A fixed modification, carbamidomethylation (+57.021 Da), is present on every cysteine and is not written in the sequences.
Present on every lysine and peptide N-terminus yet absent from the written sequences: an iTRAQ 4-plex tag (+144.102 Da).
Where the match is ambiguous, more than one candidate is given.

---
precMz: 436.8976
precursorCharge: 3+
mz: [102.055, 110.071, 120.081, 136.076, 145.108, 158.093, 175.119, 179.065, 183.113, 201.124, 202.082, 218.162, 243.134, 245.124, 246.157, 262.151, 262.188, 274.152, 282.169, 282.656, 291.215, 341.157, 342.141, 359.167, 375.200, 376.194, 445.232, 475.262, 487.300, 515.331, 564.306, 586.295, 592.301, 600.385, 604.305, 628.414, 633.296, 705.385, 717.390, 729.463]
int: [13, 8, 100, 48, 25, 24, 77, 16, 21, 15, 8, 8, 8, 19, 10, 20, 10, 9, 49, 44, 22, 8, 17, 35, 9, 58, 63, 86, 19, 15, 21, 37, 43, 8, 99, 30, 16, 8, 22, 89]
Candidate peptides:
#1 HYFIEVNSR - very strong, 99%
Modified residues: only the fixed ones | Formula: C57[13C]3H89N16[15N]O16 | Monoisotopic mass: 1307.6744 Da | Cleavages seen: 8 of 8 | Order not fixed by the main ion series: none
Matched peaks:
- imm F, 120.081
- y5, 604.305
- y4, 475.262
- y1, 175.119
- b2, 445.232
- y3, 376.194
- b1, 282.169
- imm Y, 136.076
- b3, 592.301
- y5-H2O, 586.295
- y3-NH3, 359.167
- intact tag, 145.108
- y1-NH3, 158.093
- y6, 717.390
- a3, 564.306
- y2, 262.151
- y2-NH3, 245.124
- imm E, 102.055
- imm H, 110.071
- int. IE, 243.134
- int. NS, 202.082
- b4, 705.385

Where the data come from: Taxonomy: Mus musculus. Conditions of this sample: material: sperm; itraq mix: Cmtm4 knockout and wild type. Enzyme used for proteolysis: trypsin. Mass spectrometer: Q Exactive.